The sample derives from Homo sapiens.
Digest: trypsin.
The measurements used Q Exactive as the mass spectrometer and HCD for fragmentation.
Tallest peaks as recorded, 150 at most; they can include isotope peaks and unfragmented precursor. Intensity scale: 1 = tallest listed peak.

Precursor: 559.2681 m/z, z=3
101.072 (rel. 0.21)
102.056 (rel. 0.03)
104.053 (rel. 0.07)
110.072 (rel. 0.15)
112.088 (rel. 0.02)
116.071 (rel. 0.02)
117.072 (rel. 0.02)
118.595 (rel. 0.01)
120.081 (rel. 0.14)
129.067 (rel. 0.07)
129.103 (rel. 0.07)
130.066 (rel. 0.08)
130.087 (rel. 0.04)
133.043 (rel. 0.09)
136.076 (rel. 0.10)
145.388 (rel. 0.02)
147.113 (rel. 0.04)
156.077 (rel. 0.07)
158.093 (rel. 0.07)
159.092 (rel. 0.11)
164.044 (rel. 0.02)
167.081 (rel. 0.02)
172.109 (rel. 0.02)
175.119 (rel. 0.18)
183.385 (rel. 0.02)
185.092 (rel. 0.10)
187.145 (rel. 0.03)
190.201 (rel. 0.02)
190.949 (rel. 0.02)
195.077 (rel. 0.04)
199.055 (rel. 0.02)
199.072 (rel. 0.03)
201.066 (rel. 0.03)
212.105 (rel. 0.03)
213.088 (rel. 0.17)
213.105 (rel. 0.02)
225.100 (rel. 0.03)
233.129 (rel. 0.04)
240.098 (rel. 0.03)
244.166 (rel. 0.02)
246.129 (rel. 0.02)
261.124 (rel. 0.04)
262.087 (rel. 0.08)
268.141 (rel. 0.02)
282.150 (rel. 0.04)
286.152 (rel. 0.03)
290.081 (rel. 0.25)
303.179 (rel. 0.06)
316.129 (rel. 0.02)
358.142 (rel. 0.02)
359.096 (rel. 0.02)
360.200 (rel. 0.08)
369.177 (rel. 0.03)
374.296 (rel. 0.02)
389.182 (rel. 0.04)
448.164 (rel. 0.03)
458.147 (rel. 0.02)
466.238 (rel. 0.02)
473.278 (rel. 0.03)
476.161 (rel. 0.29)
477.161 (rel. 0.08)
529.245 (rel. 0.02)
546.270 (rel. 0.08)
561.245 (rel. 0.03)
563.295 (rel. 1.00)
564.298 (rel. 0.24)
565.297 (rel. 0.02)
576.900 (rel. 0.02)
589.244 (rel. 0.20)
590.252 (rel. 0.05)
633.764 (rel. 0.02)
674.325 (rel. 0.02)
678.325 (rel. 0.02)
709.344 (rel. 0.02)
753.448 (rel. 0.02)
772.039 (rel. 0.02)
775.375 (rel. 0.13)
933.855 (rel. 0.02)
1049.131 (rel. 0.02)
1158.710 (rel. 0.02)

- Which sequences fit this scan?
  {"C(cam)EWLIQAPDPYQR": 0.99}

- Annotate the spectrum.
  101.072 (immonium Q) | 102.056 (immonium E) | 112.088 (immonium R-NH3) | 133.043 (a1) | 136.076 (immonium Y) | 158.093 (y1-NH3) | 159.092 (immonium W) | 175.119 (y1) | 185.092 (internal PD-CO) | 213.088 (internal PD) | 233.129 (internal PY-CO) | 261.124 (internal PY) | 262.087 (a2) | 282.150 (y4²⁺) | 286.152 (y2-NH3) | 290.081 (b2) | 303.179 (y2) | 316.129 (internal EW) | 389.182 (internal PYQ) | 448.164 (a3) | 458.147 (b3-H2O) | 466.238 (y3) | 476.161 (b3) | 477.161 (b3+i) | 546.270 (y4-NH3) | 563.295 (y4) | 564.298 (y4+i) | 565.297 (y4+2i) | 589.244 (b4) | 590.252 (b4+i) | 678.325 (y5) | 775.375 (y6)

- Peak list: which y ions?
  y1, y2, y3, y4, y5 and y6.